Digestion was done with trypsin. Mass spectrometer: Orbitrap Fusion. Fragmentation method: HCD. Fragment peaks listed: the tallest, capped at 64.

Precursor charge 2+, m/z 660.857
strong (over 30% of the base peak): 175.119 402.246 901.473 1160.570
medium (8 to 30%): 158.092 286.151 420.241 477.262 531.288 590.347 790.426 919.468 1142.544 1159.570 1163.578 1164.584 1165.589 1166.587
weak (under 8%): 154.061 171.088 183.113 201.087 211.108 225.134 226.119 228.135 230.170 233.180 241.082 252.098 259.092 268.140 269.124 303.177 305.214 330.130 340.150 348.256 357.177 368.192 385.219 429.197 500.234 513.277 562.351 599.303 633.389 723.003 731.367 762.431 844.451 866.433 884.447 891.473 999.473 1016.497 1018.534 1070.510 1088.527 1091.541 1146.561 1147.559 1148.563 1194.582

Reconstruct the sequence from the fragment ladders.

Since the precursor at m/z 660.857 has charge 2+, its neutral mass is 1319.699 Da.

From a start of water plus a proton (19.018), the y ions read from the C-terminal end:
y1 175.119: +156.101 = R
y2 303.177: +128.058 = Q
y3 402.246: +99.069 = V
y4 531.288: +129.042 = E
y6 731.367: +200.079 = a gap (could be A + E, in either order)
y7 844.451: +113.084 = L/I
y8 901.473: +57.022 = G
Beyond the last y ion, up to the whole peptide (MH+): 419.23 = D with the terminal +304.21

Stepping through the b ions from the N-terminus, beginning from a proton (1.007):
b1 420.241: +419.234 = D with the terminal +304.21
b2 477.262: +57.021 = G
b3 590.347: +113.085 = L/I
b5 790.426: +200.079 = a gap (could be A + E, in either order)
b6 919.468: +129.042 = E
b7 1018.534: +99.066 = V
Last b ion to MH+ minus water: 284.16 = a gap (could be Q + R, in either order)

Partial sequence: (tmtpro)-DGL[gap 200.079]EVQR. Read L as L or I.

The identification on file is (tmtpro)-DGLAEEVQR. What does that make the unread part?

200.079 = AE (calculated 200.080)
Its calculated mass is 1319.701 Da, and the precursor gives 1319.699.

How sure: high, 99%
Marked peaks: 175.119 is y1 | 303.177 is y2 | 402.246 is y3 | 531.288 is y4 | 731.367 is y6 | 844.451 is y7 | 901.473 is y8 | 420.241 is b1 | 477.262 is b2 | 590.347 is b3 | 790.426 is b5 | 919.468 is b6 | 1018.534 is b7 | 158.092 is y1-17 | 286.151 is y2-17 | 385.219 is y3-17 | 513.277 is y4-18 | 884.447 is y8-17 | 562.351 is a3 | 762.431 is a5 | 891.473 is a6 | 201.087 is int(AE) | 228.135 is int(VQ) | 241.082 is int(EE-18) | 259.092 is int(EE) | 330.130 is int(AEE) | 357.177 is int(EVQ) | 429.197 is int(AEEV) | 305.214 is tag ion